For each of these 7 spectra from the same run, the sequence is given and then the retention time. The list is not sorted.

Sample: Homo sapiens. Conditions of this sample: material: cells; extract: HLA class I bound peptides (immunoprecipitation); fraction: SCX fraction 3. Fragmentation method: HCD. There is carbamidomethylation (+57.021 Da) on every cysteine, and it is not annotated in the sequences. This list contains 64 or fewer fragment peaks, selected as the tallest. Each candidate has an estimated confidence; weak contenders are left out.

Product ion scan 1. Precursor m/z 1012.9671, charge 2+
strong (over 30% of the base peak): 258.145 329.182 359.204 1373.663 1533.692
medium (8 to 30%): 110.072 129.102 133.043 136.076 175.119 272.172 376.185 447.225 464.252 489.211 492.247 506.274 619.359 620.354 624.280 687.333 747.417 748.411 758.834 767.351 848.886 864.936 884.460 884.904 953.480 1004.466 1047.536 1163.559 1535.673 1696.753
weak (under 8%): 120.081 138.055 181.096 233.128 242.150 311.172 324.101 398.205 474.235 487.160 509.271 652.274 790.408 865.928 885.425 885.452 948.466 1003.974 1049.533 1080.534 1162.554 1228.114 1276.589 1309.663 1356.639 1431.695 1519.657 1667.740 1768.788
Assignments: 110.072 -> immonium H, 120.081 -> immonium F, 133.043 -> immonium C(cam), 136.076 -> immonium Y, 175.119 -> y1, 242.150 -> int. QL, 258.145 -> b3, 272.172 -> y2, 311.172 -> b4-H2O, 324.101 -> int. YC, 329.182 -> b4, 359.204 -> y3, 464.252 -> a5, 474.235 -> b5-H2O, 487.160 -> int. CPND, 492.247 -> b5, 506.274 -> y4, 619.359 -> y5, 624.280 -> a6, 652.274 -> b6, 687.333 -> y11 2+, 747.417 -> y6, 758.834 -> y12-NH3 2+, 767.351 -> y12 2+, 848.886 -> y13 2+, 1003.974 -> parent-H2O 2+, 1004.466 -> parent-NH3 2+, 1047.536 -> y8, 1162.554 -> y9, 1356.639 -> y11-NH3, 1373.663 -> y11, 1519.657 -> b13, 1533.692 -> y12, 1696.753 -> y13
Best candidate: SGLAYCPNDYHQLFSPR
Chance of being right: 99%
Elution time: 156.9 minutes

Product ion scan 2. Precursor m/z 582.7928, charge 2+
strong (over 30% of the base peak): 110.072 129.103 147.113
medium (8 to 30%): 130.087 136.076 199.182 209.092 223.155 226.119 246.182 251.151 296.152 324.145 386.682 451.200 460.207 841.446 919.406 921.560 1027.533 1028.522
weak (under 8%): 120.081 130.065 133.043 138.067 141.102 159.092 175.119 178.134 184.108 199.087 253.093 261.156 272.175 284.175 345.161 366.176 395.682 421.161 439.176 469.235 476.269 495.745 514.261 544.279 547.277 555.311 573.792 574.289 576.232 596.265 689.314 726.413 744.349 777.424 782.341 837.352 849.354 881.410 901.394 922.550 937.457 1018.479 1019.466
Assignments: 110.072 -> immonium H, 129.103 -> y1-H2O, 130.087 -> y1-NH3, 147.113 -> y1, 159.092 -> immonium W, 223.155 -> int. HL-CO, 246.182 -> y2, 251.151 -> int. HL, 253.093 -> int. DH, 296.152 -> a2, 324.145 -> b2, 345.161 -> b5 2+, 366.176 -> int. DHL, 386.682 -> b6-H2O 2+, 395.682 -> b6 2+, 421.161 -> b3-H2O, 439.176 -> b3, 451.200 -> b7-H2O 2+, 460.207 -> b7 2+, 476.269 -> y4, 514.261 -> y8 2+, 573.792 -> parent-H2O 2+, 574.289 -> parent-NH3 2+, 576.232 -> b4, 689.314 -> b5, 726.413 -> y6, 841.446 -> y7, 901.394 -> b7-H2O, 919.406 -> b7, 1018.479 -> b8, 1027.533 -> y8
Best candidate: HWDHLTQ[Deamidated]VK
Chance of being right: 99%
Elution time: 62.3 minutes

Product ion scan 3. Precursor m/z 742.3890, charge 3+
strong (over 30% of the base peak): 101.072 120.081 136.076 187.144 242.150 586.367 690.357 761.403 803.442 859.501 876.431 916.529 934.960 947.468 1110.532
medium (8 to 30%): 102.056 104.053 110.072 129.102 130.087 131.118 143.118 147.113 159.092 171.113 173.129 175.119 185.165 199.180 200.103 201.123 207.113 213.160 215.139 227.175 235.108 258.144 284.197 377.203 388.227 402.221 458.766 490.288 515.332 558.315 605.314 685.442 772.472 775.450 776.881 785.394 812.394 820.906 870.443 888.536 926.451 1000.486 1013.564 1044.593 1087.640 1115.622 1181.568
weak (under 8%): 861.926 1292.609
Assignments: 101.072 -> immonium Q, 102.056 -> immonium E, 120.081 -> immonium F, 129.102 -> y1-H2O, 130.087 -> y1-NH3, 136.076 -> immonium Y, 143.118 -> int. GL-CO, 147.113 -> y1, 171.113 -> int. GL, 187.144 -> int. LT-CO, 199.180 -> int. LL-CO, 200.103 -> int. QA, 207.113 -> int. AY-CO, 215.139 -> int. LT, 227.175 -> int. LL, 235.108 -> int. AY, 242.150 -> int. LQ, 258.144 -> y2-H2O, 284.197 -> int. GLL, 377.203 -> y3, 402.221 -> b7 2+, 458.766 -> b8 2+, 490.288 -> y4, 558.315 -> b10 2+, 605.314 -> y5, 690.357 -> b6, 761.403 -> y7, 775.450 -> a7, 803.442 -> b7, 861.926 -> y16-NH3 2+, 870.443 -> y16 2+, 876.431 -> y8, 888.536 -> a8, 916.529 -> b8, 947.468 -> y9, 1044.593 -> b9, 1110.532 -> y10, 1115.622 -> b10, 1181.568 -> y11, 1292.609 -> y12-NH3
Best candidate: TRDIFGLLQAYADGVDLTEK
Chance of being right: 99%
Elution time: 233.4 minutes

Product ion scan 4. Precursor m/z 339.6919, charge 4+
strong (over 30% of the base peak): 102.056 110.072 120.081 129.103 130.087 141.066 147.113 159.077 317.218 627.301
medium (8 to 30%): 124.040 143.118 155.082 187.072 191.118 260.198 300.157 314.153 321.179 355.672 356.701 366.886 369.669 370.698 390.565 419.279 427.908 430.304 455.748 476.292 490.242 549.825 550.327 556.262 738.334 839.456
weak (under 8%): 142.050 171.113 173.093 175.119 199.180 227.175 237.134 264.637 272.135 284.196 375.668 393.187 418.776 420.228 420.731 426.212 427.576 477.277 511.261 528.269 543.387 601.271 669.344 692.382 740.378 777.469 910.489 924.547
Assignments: 102.056 -> immonium E, 110.072 -> immonium H, 120.081 -> immonium F, 129.103 -> y1-H2O, 130.087 -> y1-NH3, 143.118 -> int. LG-CO, 147.113 -> y1, 159.077 -> a2, 171.113 -> int. LG, 187.072 -> b2, 199.180 -> int. LL-CO, 227.175 -> int. LL, 260.198 -> y2, 272.135 -> int. DR, 284.196 -> int. LLG, 317.218 -> y3, 366.886 -> y9 3+, 390.565 -> y10 3+, 418.776 -> y7 2+, 430.304 -> y4, 476.292 -> y8 2+, 490.242 -> int. AFDR, 511.261 -> b9-H2O 2+, 543.387 -> y5, 549.825 -> y9 2+, 550.327 -> y9 2+ 13C, 556.262 -> int. FDRH
Best candidate: GEAFDRHLLGLK
Chance of being right: 99%
Elution time: 117.0 minutes

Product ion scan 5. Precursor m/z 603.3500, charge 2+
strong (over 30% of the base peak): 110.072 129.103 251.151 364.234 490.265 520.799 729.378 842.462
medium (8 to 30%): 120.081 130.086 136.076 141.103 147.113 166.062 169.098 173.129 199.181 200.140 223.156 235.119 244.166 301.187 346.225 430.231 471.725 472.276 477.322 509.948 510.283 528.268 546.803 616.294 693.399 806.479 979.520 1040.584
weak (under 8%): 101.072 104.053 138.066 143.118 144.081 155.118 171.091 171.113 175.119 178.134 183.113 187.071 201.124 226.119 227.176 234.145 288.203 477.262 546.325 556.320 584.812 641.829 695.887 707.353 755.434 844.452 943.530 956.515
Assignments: 110.072 -> immonium H, 129.103 -> y1-H2O, 130.086 -> y1-NH3, 143.118 -> int. LG-CO, 147.113 -> y1, 171.113 -> int. LG, 187.071 -> int. GQ[Deamidated], 199.181 -> a2, 223.156 -> int. LH-CO, 227.176 -> b2, 244.166 -> y2, 251.151 -> int. LH, 301.187 -> y3, 346.225 -> b3-H2O, 364.234 -> b3, 430.231 -> y4, 477.322 -> b4, 490.265 -> y9 2+, 546.803 -> y10 2+, 616.294 -> y6, 729.378 -> y7, 842.462 -> y8, 979.520 -> y9
Best candidate: ILHLLGQ[Deamidated]EGPK
Chance of being right: 99%
Elution time: 111.1 minutes

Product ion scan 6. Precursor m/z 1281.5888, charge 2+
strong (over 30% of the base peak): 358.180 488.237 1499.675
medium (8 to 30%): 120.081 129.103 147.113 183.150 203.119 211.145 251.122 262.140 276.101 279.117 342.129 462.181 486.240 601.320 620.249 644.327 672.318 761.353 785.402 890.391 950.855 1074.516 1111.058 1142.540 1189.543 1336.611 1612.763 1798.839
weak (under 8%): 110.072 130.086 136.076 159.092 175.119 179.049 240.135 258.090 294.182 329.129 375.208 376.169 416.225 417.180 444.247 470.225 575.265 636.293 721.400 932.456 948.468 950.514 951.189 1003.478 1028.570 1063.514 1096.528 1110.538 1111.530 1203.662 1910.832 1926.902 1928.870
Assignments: 120.081 -> immonium F, 129.103 -> y1-H2O, 130.086 -> y1-NH3, 136.076 -> immonium Y, 147.113 -> y1, 159.092 -> immonium W, 183.150 -> int. PI-CO, 211.145 -> int. PI, 251.122 -> a2, 262.140 -> y2, 276.101 -> int. M[Oxidation]Q, 279.117 -> b2, 342.129 -> int. PED, 358.180 -> int. PIM[Oxidation], 376.169 -> b3, 462.181 -> int. M[Oxidation]QW, 470.225 -> y4-H2O, 486.240 -> int. PIM[Oxidation]Q, 488.237 -> y4, 575.265 -> int. IM[Oxidation]QW, 601.320 -> y5, 636.293 -> b5, 672.318 -> int. PIM[Oxidation]QW, 761.353 -> y6, 785.402 -> int. PIM[Oxidation]QWL, 890.391 -> y7, 1003.478 -> y8, 1063.514 -> b8, 1074.516 -> y9, 1110.538 -> y18-CH4SO 2+, 1142.540 -> y18 2+, 1189.543 -> y10, 1336.611 -> y11, 1499.675 -> y12, 1612.763 -> y13, 1798.839 -> y14, 1926.902 -> y15
Best candidate: FMPIM[Oxidation]QWLYFDALECLPEDK
Chance of being right: 99%
Elution time: 245.0 minutes

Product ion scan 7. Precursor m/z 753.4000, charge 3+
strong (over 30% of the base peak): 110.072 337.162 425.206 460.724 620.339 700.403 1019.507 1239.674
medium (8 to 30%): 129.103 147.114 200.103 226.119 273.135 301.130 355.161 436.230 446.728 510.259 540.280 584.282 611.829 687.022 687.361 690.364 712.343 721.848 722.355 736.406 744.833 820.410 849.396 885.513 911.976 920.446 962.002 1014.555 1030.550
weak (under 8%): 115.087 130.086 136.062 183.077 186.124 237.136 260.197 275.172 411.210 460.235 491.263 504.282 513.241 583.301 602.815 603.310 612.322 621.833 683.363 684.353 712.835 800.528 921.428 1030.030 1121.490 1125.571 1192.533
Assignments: 110.072 -> immonium H, 129.103 -> y1-H2O, 130.086 -> y1-NH3, 147.114 -> y1, 183.077 -> b2-NH3, 186.124 -> int. GK, 200.103 -> b2, 226.119 -> int. PQ, 237.136 -> int. HV, 275.172 -> y2, 337.162 -> b3, 355.161 -> int. PQE, 425.206 -> b7 2+, 436.230 -> b4, 460.724 -> b8 2+, 510.259 -> b9 2+, 540.280 -> int. PQEGK, 583.301 -> b5, 611.829 -> y11-NH3 2+, 620.339 -> y11 2+, 683.363 -> y6-NH3, 684.353 -> a6, 700.403 -> y6, 712.343 -> b6, 849.396 -> b7, 885.513 -> y8, 911.976 -> y16 2+, 920.446 -> b8, 1014.555 -> y9, 1019.507 -> b9, 1030.030 -> y18 2+, 1239.674 -> y11
Best candidate: AQHVFQ[Deamidated]HAVPQEGKPITNQK
Chance of being right: 90%
Elution time: 73.1 minutes